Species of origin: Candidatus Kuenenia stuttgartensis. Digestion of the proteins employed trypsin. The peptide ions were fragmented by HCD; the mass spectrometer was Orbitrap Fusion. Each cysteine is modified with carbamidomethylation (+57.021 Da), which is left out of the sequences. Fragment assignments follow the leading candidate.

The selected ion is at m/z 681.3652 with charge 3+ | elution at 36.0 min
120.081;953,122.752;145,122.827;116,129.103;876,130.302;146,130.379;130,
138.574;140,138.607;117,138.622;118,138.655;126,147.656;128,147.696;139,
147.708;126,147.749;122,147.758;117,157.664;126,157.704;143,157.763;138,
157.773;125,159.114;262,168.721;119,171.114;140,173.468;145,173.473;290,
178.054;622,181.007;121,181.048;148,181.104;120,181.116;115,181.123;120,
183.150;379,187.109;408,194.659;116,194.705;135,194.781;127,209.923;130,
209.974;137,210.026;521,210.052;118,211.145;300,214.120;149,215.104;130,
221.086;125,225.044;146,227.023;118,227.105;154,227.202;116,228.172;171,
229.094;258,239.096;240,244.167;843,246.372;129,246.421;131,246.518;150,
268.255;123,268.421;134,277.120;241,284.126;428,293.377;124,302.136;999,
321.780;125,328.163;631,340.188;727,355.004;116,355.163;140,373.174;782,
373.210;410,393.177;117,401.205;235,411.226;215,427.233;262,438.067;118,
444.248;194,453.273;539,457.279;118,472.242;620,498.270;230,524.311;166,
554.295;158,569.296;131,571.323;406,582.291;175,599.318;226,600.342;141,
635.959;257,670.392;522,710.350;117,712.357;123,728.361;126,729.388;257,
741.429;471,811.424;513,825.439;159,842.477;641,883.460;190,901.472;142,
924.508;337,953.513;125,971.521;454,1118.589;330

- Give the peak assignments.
  244.167 (y2), 457.279 (y4), 571.323 (y5), 670.392 (y6), 741.429 (y7), 842.477 (y8), 971.521 (y9), 1118.589 (y10), 187.109 (b2), 302.136 (b3), 401.205 (b4), 472.242 (b5), 569.296 (b6), 811.424 (b8), 924.508 (b9), 554.295 (y5-NH3), 953.513 (y9-H2O), 284.126 (b3-H2O), 159.114 (a2), 373.210 (a4), 444.248 (a5), 328.163 (internal-VNN), 340.188 (internal-PIE), 373.174 (internal-SDVA), 411.226 (internal-APIE), 427.233 (internal-VNNV), 453.273 (internal-PIEL), 600.342 (internal-PIELF), 729.388 (internal-PIELFE), 120.081 (imm F)

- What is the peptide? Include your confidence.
  VSDVAPIELFETAVNNVKP
Conf.: 99%

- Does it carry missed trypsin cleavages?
  It has none.

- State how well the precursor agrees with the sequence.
  Against the calculated m/z of 681.3650, the error is +0.3 ppm.